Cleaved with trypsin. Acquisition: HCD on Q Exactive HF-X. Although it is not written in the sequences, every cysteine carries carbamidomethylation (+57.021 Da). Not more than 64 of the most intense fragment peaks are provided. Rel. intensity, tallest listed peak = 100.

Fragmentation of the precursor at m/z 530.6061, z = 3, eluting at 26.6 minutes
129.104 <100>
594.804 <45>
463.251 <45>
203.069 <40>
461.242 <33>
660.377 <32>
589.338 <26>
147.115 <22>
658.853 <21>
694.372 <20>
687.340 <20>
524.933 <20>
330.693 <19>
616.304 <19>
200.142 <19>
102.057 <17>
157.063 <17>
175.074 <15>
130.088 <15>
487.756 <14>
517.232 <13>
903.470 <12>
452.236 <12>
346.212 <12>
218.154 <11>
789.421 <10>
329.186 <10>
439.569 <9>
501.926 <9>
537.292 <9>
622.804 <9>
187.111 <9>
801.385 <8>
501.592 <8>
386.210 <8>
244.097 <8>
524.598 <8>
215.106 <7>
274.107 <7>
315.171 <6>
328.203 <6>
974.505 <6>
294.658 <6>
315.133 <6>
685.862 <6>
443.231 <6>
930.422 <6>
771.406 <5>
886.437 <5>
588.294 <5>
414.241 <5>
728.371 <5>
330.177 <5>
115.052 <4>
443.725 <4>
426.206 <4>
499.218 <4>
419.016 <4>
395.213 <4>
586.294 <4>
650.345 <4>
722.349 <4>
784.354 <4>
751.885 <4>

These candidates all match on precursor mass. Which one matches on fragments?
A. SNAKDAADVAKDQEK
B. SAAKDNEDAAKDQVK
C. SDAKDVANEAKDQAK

C; SDAKDVANEAKDQAK.

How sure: near certain
Fragment assignments:
m/z 147.115: y1
m/z 218.154: y2
m/z 346.212: y3
m/z 461.242: y4
m/z 589.338: y5
m/z 660.377: y6
m/z 330.693: y6^2
m/z 789.421: y7
m/z 395.213: y7^2
m/z 903.470: y8
m/z 452.236: y8^2
m/z 974.505: y9
m/z 487.756: y9^2
m/z 537.292: y10^2
m/z 594.804: y11^2
m/z 658.853: y12^2
m/z 439.569: y12^3
m/z 694.372: y13^2
m/z 463.251: y13^3
m/z 751.885: y14^2
m/z 501.592: y14^3
m/z 203.069: b2
m/z 274.107: b3
m/z 517.232: b5
m/z 616.304: b6
m/z 687.340: b7
m/z 801.385: b8
m/z 930.422: b9
m/z 622.804: b12^2
m/z 722.349: b14^2
m/z 129.104: y1-18
m/z 130.088: y1-17
m/z 200.142: y2-18
m/z 328.203: y3-18
m/z 329.186: y3-17
m/z 443.231: y4-18
m/z 771.406: y7-18
m/z 386.210: y7-18^2
m/z 886.437: y8-17
m/z 443.725: y8-17^2
m/z 586.294: y11-17^2
m/z 650.345: y12-17^2
m/z 685.862: y13-17^2
m/z 499.218: b5-18
m/z 784.354: b8-17
m/z 175.074: a2
m/z 524.598: precursor-18^3
m/z 524.933: precursor-17^3
m/z 187.111: int DV-28
m/z 215.106: int DV
m/z 244.097: int NE
m/z 315.133: int ANE
m/z 315.171: int DAK
m/z 414.241: int AKDV
m/z 102.057: immonium E
m/z 501.926: y14^3+i